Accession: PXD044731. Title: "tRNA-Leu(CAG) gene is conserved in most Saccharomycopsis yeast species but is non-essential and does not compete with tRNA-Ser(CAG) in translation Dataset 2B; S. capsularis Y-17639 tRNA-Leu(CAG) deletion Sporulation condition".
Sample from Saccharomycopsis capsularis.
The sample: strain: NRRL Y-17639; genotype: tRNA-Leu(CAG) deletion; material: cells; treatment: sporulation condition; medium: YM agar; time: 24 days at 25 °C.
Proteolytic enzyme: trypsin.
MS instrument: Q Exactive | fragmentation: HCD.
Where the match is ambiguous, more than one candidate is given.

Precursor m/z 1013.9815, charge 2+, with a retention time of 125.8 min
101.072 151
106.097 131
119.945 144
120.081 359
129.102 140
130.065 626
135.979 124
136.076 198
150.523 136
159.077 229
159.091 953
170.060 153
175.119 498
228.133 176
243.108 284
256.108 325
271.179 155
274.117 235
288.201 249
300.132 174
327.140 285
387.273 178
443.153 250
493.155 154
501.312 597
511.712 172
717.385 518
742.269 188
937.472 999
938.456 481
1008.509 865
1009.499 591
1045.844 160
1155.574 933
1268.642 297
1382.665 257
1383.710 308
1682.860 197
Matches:
1) WSADGQNLFAGYTDNVIR, probability 0.99
PTMs: none; Elemental formula: C90H131N25O29; Calculated monoisotopic mass: 2025.9545 Da; Mass error: -3.0 ppm; Protein match: Small ribosomal subunit protein RACK1 (DASC09_035280, A0AAV5QN41); Location: 288-305; Residues whose order the peaks leave open: W1-S2, A3-N7, G11-Y12, T13-D14
Ion assignments: 101.07: immonium Q, 120.08: immonium F, 136.08: immonium Y, 159.08: SA internal, 159.09: immonium W, 175.12: y1, 228.13: NL internal, 243.11: QN internal, 256.11: b2-H2O, 271.18: y2-NH3, 274.12: b2, 288.20: y2, 327.14: b3-H2O, 387.27: y3, 501.31: y4, 717.39: y6, 742.27: b7-NH3, 937.47: y8, 1008.51: y9, 1155.57: y10, 1268.64: y11